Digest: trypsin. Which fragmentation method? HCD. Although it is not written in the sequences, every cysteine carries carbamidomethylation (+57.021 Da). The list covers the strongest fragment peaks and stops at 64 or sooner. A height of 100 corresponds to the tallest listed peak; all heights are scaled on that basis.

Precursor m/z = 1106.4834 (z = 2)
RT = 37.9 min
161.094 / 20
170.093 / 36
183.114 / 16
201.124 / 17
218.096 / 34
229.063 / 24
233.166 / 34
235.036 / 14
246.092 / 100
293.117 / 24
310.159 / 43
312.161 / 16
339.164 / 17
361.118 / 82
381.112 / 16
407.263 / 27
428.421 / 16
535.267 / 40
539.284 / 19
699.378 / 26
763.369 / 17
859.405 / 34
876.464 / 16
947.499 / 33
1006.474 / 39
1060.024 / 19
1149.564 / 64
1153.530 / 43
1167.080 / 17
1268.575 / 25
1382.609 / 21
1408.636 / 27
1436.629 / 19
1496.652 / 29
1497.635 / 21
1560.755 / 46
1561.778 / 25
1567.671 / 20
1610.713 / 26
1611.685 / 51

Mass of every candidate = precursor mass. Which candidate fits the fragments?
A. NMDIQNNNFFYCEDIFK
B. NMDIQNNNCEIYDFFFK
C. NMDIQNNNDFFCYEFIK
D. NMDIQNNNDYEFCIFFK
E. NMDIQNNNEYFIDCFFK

C; NMDIQNNNDFFCYEFIK.

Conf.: secure, 99%
Peak identities: y3 at 407.26 | y5 at 699.38 | y6 at 859.41 | y7 at 1006.47 | y8 at 1153.53 | y9 at 1268.58 | y10 at 1382.61 | y11 at 1496.65 | y12 at 1610.71 | b2 at 246.09 | b3 at 361.12 | b2-NH3 at 229.06 | a2 at 218.10